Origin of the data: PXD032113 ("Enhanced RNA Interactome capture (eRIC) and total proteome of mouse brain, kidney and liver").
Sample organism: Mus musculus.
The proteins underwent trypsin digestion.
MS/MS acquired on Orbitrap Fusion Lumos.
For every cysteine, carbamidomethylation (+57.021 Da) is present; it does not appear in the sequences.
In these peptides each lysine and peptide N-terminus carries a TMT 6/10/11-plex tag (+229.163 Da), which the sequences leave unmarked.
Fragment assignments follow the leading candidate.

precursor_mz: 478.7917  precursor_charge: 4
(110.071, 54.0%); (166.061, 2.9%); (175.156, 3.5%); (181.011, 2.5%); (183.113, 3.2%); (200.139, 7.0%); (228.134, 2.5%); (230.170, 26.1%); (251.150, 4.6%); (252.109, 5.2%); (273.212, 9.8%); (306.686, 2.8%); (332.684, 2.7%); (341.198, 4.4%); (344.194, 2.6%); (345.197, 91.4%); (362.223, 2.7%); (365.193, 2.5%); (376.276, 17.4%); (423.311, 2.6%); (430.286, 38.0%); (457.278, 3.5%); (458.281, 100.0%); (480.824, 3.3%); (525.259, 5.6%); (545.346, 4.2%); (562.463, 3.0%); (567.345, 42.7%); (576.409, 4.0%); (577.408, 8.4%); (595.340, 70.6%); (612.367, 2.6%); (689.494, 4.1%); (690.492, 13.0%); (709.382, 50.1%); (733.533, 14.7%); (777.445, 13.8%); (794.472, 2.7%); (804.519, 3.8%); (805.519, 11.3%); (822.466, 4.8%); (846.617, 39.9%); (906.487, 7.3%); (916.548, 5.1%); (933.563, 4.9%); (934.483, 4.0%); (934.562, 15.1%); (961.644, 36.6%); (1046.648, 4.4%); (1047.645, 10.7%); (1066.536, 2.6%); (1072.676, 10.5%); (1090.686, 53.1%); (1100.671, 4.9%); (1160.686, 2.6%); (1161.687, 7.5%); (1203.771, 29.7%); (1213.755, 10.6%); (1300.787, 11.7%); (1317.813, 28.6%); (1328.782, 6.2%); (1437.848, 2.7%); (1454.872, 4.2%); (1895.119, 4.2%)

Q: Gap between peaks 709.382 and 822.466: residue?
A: The match is leucine or isoleucine (L/I): gap 113.084, residue mass 113.084.

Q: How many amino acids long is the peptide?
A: 10 amino acid residues.

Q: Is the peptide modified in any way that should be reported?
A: No, none.

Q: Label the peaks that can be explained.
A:
376.276  y1+ +K
733.533  y2+ +K
846.617  y3+ +I
961.644  y4+ +D
1090.686  y5+ +E
1203.771  y6+ +L
1317.813  y7+ +N
1454.872  y8+ +H
345.197  b1+ +D
458.281  b2+ +I
595.340  b3+ +H
709.382  b4+ +N
822.466  b5+ +L
1066.536  b7+ +ED
1072.676  y5-H2O+
1300.787  y7-NH3+
1437.848  y8-NH3+
934.483  b6-NH3+
525.259  b7-NH3++
430.286  a2+
567.345  a3+
794.472  a5+
200.139  int NL-CO
228.134  int NL
251.150  int IH
252.109  int HN
365.193  int IHN
110.071  Imm-H
230.170  whole tag

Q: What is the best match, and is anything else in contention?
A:
#1 DIHNLEDIKK (99%)

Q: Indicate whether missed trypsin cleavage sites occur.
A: The missed-cleavage count is 1, with no cut after K9.

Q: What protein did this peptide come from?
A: Laminin subunit gamma-1 (Lamc1, P02468), residues 1583 to 1592.

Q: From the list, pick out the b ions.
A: b1, b2, b3, b4, b5 and b7.